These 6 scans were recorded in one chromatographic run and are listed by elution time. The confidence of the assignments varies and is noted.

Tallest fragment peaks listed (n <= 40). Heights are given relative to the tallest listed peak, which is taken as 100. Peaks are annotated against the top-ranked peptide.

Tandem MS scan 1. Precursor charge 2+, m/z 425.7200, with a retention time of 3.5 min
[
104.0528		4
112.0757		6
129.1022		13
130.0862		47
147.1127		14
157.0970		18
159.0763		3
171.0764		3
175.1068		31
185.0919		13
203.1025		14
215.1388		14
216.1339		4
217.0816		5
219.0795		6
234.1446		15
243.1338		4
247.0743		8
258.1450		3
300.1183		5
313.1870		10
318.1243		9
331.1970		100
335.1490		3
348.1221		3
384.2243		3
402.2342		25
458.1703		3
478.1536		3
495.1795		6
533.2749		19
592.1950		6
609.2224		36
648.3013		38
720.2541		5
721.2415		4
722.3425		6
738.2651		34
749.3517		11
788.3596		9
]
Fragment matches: 147.1127 is y(1), 722.3425 is y(6), 216.1339 is b(2), 129.1022 is y(1)-H2O, 130.0862 is y(1)-NH3, 258.1450 is y(2)-H2O, 104.0528 is imm. M
Sequences that fit:
  KSDMLEK - medium, 70%
Measured neutral mass: 849.425 Da
Likely also present: TTDMAPSK/2 at m/z 425.70, with 203.1025 is b(2), 234.1446 is y(2), 331.1970 is y(3), 402.2342 is y(4), 533.2749 is y(5), 648.3013 is y(6), 749.3517 is y(7)

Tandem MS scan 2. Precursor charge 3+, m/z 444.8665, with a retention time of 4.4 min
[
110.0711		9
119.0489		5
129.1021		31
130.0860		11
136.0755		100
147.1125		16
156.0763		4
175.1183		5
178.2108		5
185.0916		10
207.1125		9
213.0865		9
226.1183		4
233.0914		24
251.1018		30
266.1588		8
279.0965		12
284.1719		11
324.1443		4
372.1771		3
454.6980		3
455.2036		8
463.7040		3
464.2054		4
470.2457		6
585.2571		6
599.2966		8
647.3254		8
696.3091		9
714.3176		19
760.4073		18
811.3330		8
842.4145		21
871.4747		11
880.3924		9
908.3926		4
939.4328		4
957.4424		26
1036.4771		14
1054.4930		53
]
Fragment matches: 147.1125 is y(1), 284.1719 is y(2), 470.2457 is y(3), 599.2966 is y(4), 714.3176 is y(5), 842.4145 is y(6), 957.4424 is y(7), 1054.4930 is y(8), 585.2571 is y(9)++, 279.0965 is b(2), 129.1021 is y(1)-H2O, 130.0860 is y(1)-NH3, 266.1588 is y(2)-H2O, 696.3091 is y(5)-H2O, 939.4328 is y(7)-H2O, 1036.4771 is y(8)-H2O, 251.1018 is a(2), 185.0916 is internal DP-CO, 213.0865 is internal DP, 324.1443 is internal WH, 110.0711 is imm. H, 136.0755 is imm. Y
Sequences that fit:
  YDPDKDEWHK - high, 99%
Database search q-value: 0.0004; Measured neutral mass: 1331.578 Da

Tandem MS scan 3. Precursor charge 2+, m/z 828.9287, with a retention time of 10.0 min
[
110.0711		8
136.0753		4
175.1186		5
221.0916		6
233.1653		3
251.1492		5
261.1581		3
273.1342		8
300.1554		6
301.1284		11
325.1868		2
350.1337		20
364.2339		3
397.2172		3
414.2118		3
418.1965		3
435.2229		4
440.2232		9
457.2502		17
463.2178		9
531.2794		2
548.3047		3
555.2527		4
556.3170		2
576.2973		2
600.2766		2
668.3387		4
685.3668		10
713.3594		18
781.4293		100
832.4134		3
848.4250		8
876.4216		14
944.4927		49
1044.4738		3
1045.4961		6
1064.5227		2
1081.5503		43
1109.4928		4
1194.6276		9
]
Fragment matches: 175.1186 is y(1), 457.2502 is y(5), 556.3170 is y(6), 781.4293 is y(8), 944.4927 is y(9), 1081.5503 is y(10), 1194.6276 is y(11), 221.0916 is b(2), 350.1337 is b(3), 463.2178 is b(4), 576.2973 is b(5), 713.3594 is b(6), 876.4216 is b(7), 440.2232 is y(5)-NH3, 1064.5227 is y(10)-NH3, 435.2229 is a(4), 548.3047 is a(5), 685.3668 is a(6), 848.4250 is a(7), 251.1492 is internal LH, 273.1342 is internal HY-CO, 300.1554 is internal GEL, 301.1284 is internal HY, 325.1868 is internal PQV, 364.2339 is internal LLH, 414.2118 is internal LHY, 110.0711 is imm. H, 136.0753 is imm. Y
Sequences that fit:
  YGELLHYPQVPGGAR - high, 99%
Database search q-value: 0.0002; Measured neutral mass: 1655.843 Da

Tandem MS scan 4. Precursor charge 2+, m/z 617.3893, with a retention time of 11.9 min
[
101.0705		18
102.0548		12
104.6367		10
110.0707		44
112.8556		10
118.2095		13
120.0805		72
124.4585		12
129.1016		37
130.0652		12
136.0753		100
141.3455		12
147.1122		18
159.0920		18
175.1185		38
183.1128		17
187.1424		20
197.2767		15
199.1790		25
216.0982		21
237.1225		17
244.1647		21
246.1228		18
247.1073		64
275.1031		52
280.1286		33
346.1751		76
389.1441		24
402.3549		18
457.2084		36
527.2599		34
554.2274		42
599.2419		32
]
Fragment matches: no assignments
Sequences that fit: not identified
Measured neutral mass: 1232.764 Da

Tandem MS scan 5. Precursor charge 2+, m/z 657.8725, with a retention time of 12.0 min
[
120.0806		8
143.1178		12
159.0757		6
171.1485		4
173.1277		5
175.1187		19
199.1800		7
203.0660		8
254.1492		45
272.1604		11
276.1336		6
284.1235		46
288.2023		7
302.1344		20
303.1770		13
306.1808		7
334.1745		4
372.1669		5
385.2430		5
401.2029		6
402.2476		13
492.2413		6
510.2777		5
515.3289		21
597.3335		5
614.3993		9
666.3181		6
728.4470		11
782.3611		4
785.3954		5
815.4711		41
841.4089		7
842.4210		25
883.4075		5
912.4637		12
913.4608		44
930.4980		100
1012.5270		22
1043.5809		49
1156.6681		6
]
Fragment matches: 175.1187 is y(1), 303.1770 is y(2), 402.2476 is y(3), 515.3289 is y(4), 614.3993 is y(5), 728.4470 is y(6), 815.4711 is y(7), 930.4980 is y(8), 1043.5809 is y(9), 1156.6681 is y(10), 159.0757 is b(2), 272.1604 is b(3), 385.2430 is b(4), 254.1492 is b(3)-H2O, 203.0660 is internal DS
Sequences that fit:
  ASLLDSNVLVQR - high, 99%
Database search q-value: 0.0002; Measured neutral mass: 1313.730 Da

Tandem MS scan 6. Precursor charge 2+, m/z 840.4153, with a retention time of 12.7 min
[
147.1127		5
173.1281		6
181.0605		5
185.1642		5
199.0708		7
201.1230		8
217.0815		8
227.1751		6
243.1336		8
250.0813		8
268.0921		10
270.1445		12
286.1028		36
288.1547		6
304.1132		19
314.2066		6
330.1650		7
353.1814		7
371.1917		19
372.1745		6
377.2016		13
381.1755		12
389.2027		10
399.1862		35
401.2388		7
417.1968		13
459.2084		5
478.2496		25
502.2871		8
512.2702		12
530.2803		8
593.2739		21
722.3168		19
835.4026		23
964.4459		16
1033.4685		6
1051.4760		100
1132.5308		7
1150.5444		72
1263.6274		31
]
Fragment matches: 147.1127 is y(1), 377.2016 is y(3), 478.2496 is y(4), 593.2739 is y(5), 722.3168 is y(6), 835.4026 is y(7), 964.4459 is y(8), 1051.4760 is y(9), 1150.5444 is y(10), 1263.6274 is y(11), 217.0815 is b(2), 304.1132 is b(3), 417.1968 is b(4), 530.2803 is b(5), 1033.4685 is y(9)-H2O, 1132.5308 is y(10)-H2O, 199.0708 is b(2)-H2O, 286.1028 is b(3)-H2O, 399.1862 is b(4)-H2O, 512.2702 is b(5)-H2O, 389.2027 is a(4), 502.2871 is a(5), 173.1281 is internal SL-CO, 201.1230 is internal SL, 227.1751 is internal LL, 243.1336 is internal EL, 270.1445 is internal SSL-H2O, 288.1547 is internal SSL, 314.2066 is internal SLL, 330.1650 is internal SEL, 372.1745 is internal ELE, 401.2388 is internal SSLL, 459.2084 is internal SELE
Sequences that fit:
  ESSLLVSELEDTTEK - high, 99%
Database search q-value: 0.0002; Measured neutral mass: 1678.816 Da

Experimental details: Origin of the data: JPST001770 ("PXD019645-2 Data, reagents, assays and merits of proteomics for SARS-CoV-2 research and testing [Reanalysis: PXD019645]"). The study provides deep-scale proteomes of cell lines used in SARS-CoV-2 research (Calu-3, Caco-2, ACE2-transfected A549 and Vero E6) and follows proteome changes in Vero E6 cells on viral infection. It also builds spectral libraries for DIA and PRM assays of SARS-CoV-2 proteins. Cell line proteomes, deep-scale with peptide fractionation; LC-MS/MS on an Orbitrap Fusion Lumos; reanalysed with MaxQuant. Proteins were digested with trypsin. Acquisition instrument: Orbitrap Fusion Lumos.